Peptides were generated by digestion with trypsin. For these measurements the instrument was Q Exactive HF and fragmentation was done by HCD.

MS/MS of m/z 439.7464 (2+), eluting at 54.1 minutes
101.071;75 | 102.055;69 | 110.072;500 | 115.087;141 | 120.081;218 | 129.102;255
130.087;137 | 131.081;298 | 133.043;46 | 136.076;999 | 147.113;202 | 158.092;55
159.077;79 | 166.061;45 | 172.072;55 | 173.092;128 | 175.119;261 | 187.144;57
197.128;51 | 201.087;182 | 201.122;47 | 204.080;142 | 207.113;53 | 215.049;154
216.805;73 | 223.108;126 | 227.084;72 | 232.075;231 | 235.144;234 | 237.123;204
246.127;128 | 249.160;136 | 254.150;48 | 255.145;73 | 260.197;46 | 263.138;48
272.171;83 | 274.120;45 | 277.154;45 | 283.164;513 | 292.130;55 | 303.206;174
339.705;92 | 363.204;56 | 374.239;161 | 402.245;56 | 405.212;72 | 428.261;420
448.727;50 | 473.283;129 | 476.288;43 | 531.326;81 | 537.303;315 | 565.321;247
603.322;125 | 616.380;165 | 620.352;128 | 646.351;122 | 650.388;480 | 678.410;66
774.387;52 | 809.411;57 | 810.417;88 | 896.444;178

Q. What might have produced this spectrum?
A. {"AEIHGVPR": 0.98}

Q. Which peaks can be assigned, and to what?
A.
imm E 102.055
imm H 110.072
y1-NH3 158.092
a2 173.092
y1 175.119
b2 201.087
GVP internal 254.150
y2-NH3 255.145
y2 272.171
y5^2 283.164
y6^2 339.705
y4 428.261
y5 565.321
y6 678.410

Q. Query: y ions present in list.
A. y1, y2, y4, y5 and y6.